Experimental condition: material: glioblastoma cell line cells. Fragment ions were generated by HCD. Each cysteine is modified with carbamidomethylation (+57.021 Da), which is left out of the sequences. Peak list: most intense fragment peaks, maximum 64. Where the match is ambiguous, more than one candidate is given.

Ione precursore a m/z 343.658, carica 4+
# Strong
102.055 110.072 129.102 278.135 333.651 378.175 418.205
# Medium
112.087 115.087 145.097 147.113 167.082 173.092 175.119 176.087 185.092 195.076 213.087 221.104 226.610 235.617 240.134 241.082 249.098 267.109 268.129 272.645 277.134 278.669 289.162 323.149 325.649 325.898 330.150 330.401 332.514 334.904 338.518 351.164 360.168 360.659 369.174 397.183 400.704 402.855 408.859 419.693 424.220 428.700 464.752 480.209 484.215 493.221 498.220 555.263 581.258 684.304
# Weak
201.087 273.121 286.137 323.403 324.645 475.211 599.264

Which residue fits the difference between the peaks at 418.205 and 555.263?
A gap of 137.058 fits histidine (H), residue mass 137.059.

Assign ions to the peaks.
y1 +R at 175.12, y2 +N at 289.16, y3 +E at 418.21, y4 +H at 555.26, y4++ at 278.14, y5 +E at 684.30, y6++ +A at 378.18, y7++ +T at 428.70, y7+++ at 286.14, y8++ +E at 493.22, y5-H2O++ at 333.65, y7-H2O++ at 419.69, y8-H2O++ at 484.22, b2-H2O at 241.08, b3-H2O at 369.17, b3-H2O++ at 185.09, b4-H2O at 498.22, a1 at 102.06, TA-CO internal at 145.10, TA internal at 173.09, AE internal at 201.09, EH-H2O internal at 249.10, EH internal at 267.11, imm. H at 110.07, imm. R-NH3 at 112.09

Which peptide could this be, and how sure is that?
EEKETAEHENR, confident

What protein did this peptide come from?
Equilibrative nucleobase transporter 1 (SLC43A3, Q8NBI5), residues 234 to 244.

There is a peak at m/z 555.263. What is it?
The signal at m/z 555.263 corresponds to y4, namely the last 4 residues (HENR), charge 1+.